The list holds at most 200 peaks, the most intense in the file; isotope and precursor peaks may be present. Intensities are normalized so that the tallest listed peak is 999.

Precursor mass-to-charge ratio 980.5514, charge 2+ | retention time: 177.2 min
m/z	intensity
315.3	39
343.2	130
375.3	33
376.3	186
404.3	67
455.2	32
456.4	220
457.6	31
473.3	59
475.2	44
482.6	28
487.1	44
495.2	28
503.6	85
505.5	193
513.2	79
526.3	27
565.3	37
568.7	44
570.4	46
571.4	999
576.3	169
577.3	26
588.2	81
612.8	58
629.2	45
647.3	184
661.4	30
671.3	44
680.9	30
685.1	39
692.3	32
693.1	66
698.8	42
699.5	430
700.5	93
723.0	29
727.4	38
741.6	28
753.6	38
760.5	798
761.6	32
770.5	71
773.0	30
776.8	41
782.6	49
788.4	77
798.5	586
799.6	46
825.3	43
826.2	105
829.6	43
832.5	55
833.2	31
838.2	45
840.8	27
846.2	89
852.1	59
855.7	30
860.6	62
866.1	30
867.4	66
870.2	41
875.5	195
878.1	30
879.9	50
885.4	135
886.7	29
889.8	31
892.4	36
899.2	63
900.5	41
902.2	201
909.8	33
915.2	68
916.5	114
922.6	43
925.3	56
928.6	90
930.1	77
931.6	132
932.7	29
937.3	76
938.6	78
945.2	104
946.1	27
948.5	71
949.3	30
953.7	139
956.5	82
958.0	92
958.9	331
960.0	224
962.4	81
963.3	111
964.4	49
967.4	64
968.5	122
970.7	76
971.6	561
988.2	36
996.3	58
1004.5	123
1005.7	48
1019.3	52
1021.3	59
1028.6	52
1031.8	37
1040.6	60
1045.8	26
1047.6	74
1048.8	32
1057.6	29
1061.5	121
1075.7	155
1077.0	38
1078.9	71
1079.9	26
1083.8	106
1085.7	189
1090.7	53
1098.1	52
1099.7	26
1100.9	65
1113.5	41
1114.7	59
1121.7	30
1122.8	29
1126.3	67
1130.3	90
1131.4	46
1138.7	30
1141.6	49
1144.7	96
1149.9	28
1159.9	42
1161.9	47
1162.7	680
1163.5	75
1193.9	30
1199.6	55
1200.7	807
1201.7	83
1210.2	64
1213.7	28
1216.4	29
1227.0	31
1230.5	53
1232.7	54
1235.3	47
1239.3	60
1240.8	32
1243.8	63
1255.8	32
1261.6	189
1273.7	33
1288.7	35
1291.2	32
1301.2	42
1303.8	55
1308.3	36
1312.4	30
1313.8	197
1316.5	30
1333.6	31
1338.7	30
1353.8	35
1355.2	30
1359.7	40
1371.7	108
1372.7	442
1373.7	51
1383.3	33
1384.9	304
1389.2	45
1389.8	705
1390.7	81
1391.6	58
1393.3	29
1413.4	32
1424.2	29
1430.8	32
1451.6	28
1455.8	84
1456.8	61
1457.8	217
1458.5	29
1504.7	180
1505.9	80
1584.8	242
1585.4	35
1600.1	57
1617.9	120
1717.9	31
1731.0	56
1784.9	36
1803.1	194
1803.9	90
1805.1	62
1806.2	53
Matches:
* [+229.1629]-LLDQVSAEDLAAEK[+229.1629] [99%]
PTMs: a TMT 6/10/11-plex tag on the N-terminus and a TMT 6/10/11-plex tag on K14 | Elemental formula: C80[13C]8H148N18[15N]2O29 | Calculated monoisotopic mass: 1959.0930 Da | Precursor error: -2.4 ppm | Intensity explained: 54% | From protein: Biliverdin reductase A (Blvra, P46844) | Location: 261-274 | Taxon: Rattus norvegicus
Ion assignments:
a1 315.3
b1 343.2
y1 376.3
b2 456.4
b2 iso1 457.6
y2 505.5
b3 571.4
y3 576.3
y3 iso1 577.3
y4 647.3
b4 699.5
b4 iso1 700.5
y5 760.5
y5 iso1 761.6
a5 770.5
b5 798.5
b5 iso1 799.6
y6 875.5
b6 885.4
a7 928.6
b7-18 938.6
b7 956.5
p-18^2 971.6
y7 1004.5
y7 iso1 1005.7
y8 1075.7
b8 1085.7
y9-18 1144.7
y9 1162.7
b9 1200.7
b9 iso1 1201.7
y10 1261.6
b10 1313.8
y11-18 1371.7
y11-17 1372.7
y11-17 iso1 1373.7
b11 1384.9
y11 1389.8
y11 iso1 1390.7
b12 1455.8
b12 iso1 1456.8
y12 1504.7
y12 iso1 1505.9
b13 1584.8
y13 1617.9

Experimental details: This sample is of Rattus norvegicus origin. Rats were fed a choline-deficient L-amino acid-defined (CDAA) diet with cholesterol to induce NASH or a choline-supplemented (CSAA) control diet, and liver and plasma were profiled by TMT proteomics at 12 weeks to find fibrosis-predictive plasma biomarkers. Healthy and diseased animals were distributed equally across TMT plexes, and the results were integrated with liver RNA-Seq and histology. Sample details: strain: Han Wistar (RjHan:WI); time: 12 weeks on diet; diet: CDAA and CSAA animals mixed in one TMT plex. The protease used was trypsin. Tandem mass spectra were obtained on Orbitrap Fusion Lumos by means of CID fragmentation. Expect fragment mass errors of up to 0.5 m/z.